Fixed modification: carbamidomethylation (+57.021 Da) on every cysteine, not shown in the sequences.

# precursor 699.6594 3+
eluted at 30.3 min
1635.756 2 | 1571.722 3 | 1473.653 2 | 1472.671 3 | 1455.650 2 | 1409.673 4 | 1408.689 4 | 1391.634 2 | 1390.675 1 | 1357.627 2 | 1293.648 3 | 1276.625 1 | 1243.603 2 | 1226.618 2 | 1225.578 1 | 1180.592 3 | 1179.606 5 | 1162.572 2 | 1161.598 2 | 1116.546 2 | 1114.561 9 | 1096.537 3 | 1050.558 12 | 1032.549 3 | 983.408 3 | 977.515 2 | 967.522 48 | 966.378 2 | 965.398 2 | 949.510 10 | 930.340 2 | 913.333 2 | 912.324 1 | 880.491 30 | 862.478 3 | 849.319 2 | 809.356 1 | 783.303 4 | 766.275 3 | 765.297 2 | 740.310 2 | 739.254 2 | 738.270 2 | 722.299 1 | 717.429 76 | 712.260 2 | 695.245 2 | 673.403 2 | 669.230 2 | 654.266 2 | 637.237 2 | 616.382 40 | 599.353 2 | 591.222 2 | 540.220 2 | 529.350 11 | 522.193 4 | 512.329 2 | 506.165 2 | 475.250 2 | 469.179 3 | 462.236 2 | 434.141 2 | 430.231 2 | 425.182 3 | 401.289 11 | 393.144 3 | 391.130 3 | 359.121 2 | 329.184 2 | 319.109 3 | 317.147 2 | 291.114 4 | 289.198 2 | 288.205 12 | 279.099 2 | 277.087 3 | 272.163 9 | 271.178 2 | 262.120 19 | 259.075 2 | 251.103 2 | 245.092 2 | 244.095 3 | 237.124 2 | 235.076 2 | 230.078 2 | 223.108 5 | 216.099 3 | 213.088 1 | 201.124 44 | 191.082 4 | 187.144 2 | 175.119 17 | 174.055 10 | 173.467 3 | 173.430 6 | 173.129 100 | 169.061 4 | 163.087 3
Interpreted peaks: 173.129 a2 | 175.119 y1 | 201.124 b2 | 216.099 SQ internal | 223.108 SY-CO internal | 230.078 DN internal | 235.076 M[Oxidation]S internal | 244.095 NE internal | 251.103 SY internal | 259.075 EM[Oxidation]-H2O internal | 262.120 AW[Trp->Kynurenin] internal | 271.178 y2-NH3 | 272.163 b3 | 277.087 EM[Oxidation] internal | 279.099 YD internal | 288.205 y2 | 317.147 TSQ internal | 329.184 SQL internal | 359.121 DNE internal | 391.130 NEM[Oxidation] internal | 393.144 YDN internal | 401.289 y3 | 425.182 AW[Trp->Kynurenin]Y internal | 430.231 TSQL internal | 462.236 b4 | 512.329 y4-NH3 | 529.350 y4 | 599.353 y5-NH3 | 616.382 y5 | 717.429 y6 | 809.356 y13-H2O(2+) | 862.478 y7-H2O | 880.491 y7 | 949.510 y8-H2O | 965.398 b8-H2O | 966.378 b8-NH3 | 967.522 y8 | 983.408 b8 | 1050.558 y9-CH4SO | 1096.537 y9-H2O | 1114.561 y9 | 1179.606 y10-CH4SO | 1225.578 y10-H2O | 1243.603 y10 | 1293.648 y11-CH4SO | 1357.627 y11 | 1455.650 y12-NH3 | 1472.671 y12 | 1635.756 y13
Ranked matches: {"TVAW[Trp->Kynurenin]YDNEM[Oxidation]SYTSQLIR": 0.90}
Mods: oxidation to kynurenine on W4 and oxidation on M9 | Calculated mass: 2095.9521 Da | Bond coverage: 15 of 16 | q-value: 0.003 | Protein: Glyceraldehyde-3-phosphate dehydrogenase (gap, D5RAR0) | Position in protein: 309-325 | Taxon: Fusobacterium nucleatum | Observed mass: 2095.956 Da | Residues whose order the peaks leave open: T1-V2

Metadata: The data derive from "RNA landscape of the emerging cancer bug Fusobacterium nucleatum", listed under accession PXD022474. Derived from Fusobacterium nucleatum subsp. nucleatum ATCC 23726. Recorded for this sample: strain: ATCC 23726. Digestion protease: trypsin. Which instrument and fragmentation? Orbitrap Fusion and HCD.